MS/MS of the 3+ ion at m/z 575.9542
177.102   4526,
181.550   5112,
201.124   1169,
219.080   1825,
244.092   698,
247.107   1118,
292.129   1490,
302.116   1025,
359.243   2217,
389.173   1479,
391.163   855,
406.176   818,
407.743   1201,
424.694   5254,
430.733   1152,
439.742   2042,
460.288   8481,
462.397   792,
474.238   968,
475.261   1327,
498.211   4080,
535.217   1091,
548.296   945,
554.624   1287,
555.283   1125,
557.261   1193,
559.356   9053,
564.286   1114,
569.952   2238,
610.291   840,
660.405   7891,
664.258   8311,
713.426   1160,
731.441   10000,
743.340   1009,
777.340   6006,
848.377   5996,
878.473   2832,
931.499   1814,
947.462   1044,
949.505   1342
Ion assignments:
359.243: y3
460.288: y4
559.356: y5
660.405: y6
731.441: y7
878.473: y8
439.742: y8^2+
949.505: y9
475.261: y9^2+
292.129: b2
406.176: b3
535.217: b4
664.258: b5
777.340: b6
848.377: b7
713.426: y7-H2O
407.743: y8-CH4SO^2+
430.733: y8-H2O^2+
931.499: y9-H2O
177.102: a1
554.624: prec-CH4SO^3+
569.952: prec-H2O^3+
201.124: TV internal
219.080: AM[+15.9949] internal
244.092: NE internal
391.163: AM[+15.9949]AT internal
Top hit: [+57.0215]-FSNEEIAM[+15.9949]ATVTALR
Confidence in the match: possible, 45%
Could also be: FSNE[+57.0215]EIAM[+15.9949]ATVTALR [unlikely, 5%]
Observed mass: 1724.841 Da

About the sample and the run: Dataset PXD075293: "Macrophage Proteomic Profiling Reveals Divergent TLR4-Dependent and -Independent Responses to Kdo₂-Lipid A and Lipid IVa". Species sampled: Mus musculus. The sample: strain: immortalized bone-marrow-derived macrophages (iBMDM); material: cells; genotype: wild type; treatment: Pam3CSK4 priming then transfected Kdo2-lipid A (double stimulation); time: 6 h priming then 24 h transfection. Peptides were produced with trypsin as the protease. Recorded with HCD fragmentation (instrument: LTQ Orbitrap Elite).